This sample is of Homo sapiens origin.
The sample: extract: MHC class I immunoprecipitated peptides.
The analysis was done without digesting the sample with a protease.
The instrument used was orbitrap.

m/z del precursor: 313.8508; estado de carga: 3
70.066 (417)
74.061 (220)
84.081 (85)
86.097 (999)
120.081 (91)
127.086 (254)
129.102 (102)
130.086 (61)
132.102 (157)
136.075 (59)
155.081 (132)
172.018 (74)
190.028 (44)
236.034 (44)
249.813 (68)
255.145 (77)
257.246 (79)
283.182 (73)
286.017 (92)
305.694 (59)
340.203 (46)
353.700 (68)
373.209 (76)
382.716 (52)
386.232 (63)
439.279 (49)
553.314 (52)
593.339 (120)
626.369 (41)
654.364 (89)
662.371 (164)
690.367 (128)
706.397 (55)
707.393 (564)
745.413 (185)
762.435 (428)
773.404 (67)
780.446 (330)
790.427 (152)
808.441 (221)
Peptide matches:
#1 GPKRPGNTL | 99%
Molecular formula: C40H70N14O12
Precursor error: +0.9 ppm
Explained intensity: 62%
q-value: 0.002
Order taken from the database: G1-P2, P5-N7
Explained peaks:
86.097: immonium L/I
707.393: b7
70.066: immonium P
780.446: a8
127.086: a2
808.441: b8
74.061: immonium T
132.102: y1
790.427: b8-H2O
155.081: b2
690.367: b7-NH3
84.081: immonium K-NH3
283.182: b3
439.279: b4